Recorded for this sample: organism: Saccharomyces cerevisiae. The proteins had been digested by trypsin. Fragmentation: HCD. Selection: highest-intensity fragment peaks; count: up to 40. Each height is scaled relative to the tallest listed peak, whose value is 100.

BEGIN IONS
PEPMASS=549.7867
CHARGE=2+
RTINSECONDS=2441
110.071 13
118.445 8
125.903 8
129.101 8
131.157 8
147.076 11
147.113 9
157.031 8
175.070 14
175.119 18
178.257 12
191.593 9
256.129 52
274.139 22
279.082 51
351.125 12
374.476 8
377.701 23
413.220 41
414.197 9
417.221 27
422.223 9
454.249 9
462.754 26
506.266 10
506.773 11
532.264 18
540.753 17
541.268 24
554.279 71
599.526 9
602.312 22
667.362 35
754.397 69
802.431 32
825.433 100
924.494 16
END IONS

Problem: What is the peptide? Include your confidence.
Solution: SSVASIHNQR - near certain

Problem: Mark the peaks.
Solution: 825.433 is y7 | 554.279 is y4 | 754.397 is y6 | 256.129 is b3-18 | 413.220 is y7(2+) | 667.362 is y5 | 417.221 is y3 | 462.754 is y8(2+) | 541.268 is prec-17(2+) | 377.701 is y6(2+) | 274.139 is b3 | 175.119 is y1 | 924.494 is y8 | 175.070 is b2 | 110.071 is immonium H | 147.076 is a2 | 506.266 is y9(2+) | 414.197 is b5-18

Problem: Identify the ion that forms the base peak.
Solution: m/z 825.433: y7, the last 7 residues (ASIHNQR), charge 1+.

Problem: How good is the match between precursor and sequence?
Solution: Referenced to the computed m/z of 549.7862, the error is +1.0 ppm.

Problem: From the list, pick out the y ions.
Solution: y1, y3, y4, y5, y6, y7, y8 and y9.

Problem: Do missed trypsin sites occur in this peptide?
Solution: No site was missed.